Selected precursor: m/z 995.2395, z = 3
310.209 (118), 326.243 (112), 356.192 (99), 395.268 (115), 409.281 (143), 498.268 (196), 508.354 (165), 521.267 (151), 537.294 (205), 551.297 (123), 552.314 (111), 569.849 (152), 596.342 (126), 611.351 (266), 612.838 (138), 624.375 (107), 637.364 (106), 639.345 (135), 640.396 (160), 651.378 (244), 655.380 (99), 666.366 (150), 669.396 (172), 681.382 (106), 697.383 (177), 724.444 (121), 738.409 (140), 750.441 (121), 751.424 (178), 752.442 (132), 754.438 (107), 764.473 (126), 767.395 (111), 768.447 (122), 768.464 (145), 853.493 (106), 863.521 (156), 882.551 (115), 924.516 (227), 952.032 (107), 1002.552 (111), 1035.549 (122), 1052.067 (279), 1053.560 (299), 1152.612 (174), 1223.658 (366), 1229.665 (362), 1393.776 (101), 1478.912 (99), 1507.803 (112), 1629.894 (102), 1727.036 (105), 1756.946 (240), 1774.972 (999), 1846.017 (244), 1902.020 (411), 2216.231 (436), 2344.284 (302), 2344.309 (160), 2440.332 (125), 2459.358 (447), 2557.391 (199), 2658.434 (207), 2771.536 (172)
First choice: VLLTVNGAITVGAPAVNGIAVEAEILDHVK
Reliability: 99%
Molecular formula: C134H227N35O41
Theoretical neutral mass: 2982.6754 Da
Precursor mass error: +7.1 ppm
Backbone bonds with an ion: 20 of 29
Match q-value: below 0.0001
Source protein: Large ribosomal subunit protein bL21 (rplU, A0A3M7LDR0)
Location: 38-67
Observed mass: 2982.697 Da
Explained peaks:
310.209 118 ?
326.243 112 b3
356.192 99 internal NGAI
395.268 115 ?
409.281 143 b4-H2O
498.268 196 y4
508.354 165 b5-H2O
521.267 151 ?
537.294 205 ?
551.297 123 ?
552.314 111 internal PAVNGI
569.849 152 ?
596.342 126 ?
611.351 266 y5
612.838 138 ?
624.375 107 ?
637.364 106 ?
639.345 135 ?
640.396 160 b6
651.378 244 ?
655.380 99 ?
666.366 150 ?
669.396 172 ?
681.382 106 ?
697.383 177 y13²⁺
724.444 121 y6
738.409 140 ?
750.441 121 b8-H2O
751.424 178 b8-NH3
752.442 132 ?
754.438 107 ?
764.473 126 ?
767.395 111 ?
768.447 122 ?
768.464 145 b8
853.493 106 y7
863.521 156 b9-H2O
882.551 115 ?
924.516 227 y8
952.032 107 y19²⁺
1002.552 111 ?
1035.549 122 y9-H2O
1052.067 279 y21²⁺
1053.560 299 y9
1152.612 174 y10
1223.658 366 y11
1229.665 362 y25²⁺
1393.776 101 y13
1478.912 99 ?
1507.803 112 y14
1629.894 102 ?
1727.036 105 ?
1756.946 240 y17-H2O
1774.972 999 y17
1846.017 244 y18
1902.020 411 ?
2216.231 436 y22
2344.284 302 y24
2344.309 160 ?
2440.332 125 y25-H2O
2459.358 447 ?
2557.391 199 y26
2658.434 207 y27
2771.536 172 y28

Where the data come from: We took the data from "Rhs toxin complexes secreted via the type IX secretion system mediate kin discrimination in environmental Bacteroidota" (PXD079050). Organism: Chryseobacterium nematophagum. The digesting enzyme was trypsin. Instrument used: timsTOF HT.